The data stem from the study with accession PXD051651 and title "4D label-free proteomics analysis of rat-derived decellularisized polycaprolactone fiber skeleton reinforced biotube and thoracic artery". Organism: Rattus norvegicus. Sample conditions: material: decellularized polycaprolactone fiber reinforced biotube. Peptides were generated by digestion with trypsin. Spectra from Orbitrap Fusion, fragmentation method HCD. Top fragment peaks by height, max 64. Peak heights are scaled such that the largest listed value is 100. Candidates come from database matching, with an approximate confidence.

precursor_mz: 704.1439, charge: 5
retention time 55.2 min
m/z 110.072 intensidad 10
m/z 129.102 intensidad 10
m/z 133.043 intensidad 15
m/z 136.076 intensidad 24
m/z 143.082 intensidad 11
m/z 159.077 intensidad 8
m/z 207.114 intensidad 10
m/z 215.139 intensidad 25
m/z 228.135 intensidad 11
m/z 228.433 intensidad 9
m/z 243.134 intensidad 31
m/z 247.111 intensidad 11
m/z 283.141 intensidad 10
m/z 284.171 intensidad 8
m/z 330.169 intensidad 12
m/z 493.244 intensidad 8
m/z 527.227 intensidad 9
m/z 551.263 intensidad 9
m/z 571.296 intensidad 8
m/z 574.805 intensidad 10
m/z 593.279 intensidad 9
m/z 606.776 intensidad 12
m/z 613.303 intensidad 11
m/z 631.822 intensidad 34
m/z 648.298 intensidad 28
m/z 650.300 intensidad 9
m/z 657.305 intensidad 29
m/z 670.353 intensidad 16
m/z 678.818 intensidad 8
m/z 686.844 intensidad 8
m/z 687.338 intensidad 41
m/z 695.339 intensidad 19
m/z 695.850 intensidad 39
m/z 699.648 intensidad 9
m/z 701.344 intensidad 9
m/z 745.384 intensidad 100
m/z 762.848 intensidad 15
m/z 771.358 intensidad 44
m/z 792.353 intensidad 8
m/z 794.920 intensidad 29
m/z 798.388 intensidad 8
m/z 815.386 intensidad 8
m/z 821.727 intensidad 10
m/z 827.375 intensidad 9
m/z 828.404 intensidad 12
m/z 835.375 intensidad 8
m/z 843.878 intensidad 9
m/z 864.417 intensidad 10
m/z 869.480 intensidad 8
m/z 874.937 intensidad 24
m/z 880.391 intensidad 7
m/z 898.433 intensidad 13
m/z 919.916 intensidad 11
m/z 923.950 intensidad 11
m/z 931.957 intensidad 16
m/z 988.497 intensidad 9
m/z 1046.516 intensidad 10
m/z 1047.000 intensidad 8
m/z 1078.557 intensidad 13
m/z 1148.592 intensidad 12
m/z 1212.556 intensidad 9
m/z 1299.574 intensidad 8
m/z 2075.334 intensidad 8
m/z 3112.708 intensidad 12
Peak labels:
- y2 +HK, 284.171
- y4 +TW, 571.296
- y11^2+, 631.822
- y12^2+ +Q, 695.850
- y13^2+ +V, 745.384
- y14^2+ +V, 794.920
- y15^2+ +C(cam), 874.937
- y16^2+ +N, 931.957
- y17^2+ +L, 988.497
- b2 +IE, 243.134
- b3 +S, 330.169
- b8, 827.375
- b9 +A, 898.433
- b12 +EGQ, 1212.556
- b12^2+, 606.776
- b13^2+ +T, 657.305
- b15^2+ +LD, 771.358
- y1-H2O, 129.102
- y12-H2O^2+, 686.844
- y12-NH3^2+, 687.338
- b13-H2O^2+, 648.298
- b15-NH3^2+, 762.848
- a2, 215.139
- LN internal, 228.135
- imm. H, 110.072
- imm. C(cam), 133.043
Best hit: IESSSSHVAEGQTLDLNC(cam)VVQGQAHAQVTWHK
Confidence in the match: 0.99
Modifications: carbamidomethylation on C18
Formula: C149H234N46O51S
Matched intensity: 60%
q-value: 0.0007
Protein: Heparan sulfate proteoglycan 2 (Hspg2, F1LTJ5)
Residues: 2361-2392
Species: Rattus norvegicus
Observed mass: 3515.683 Da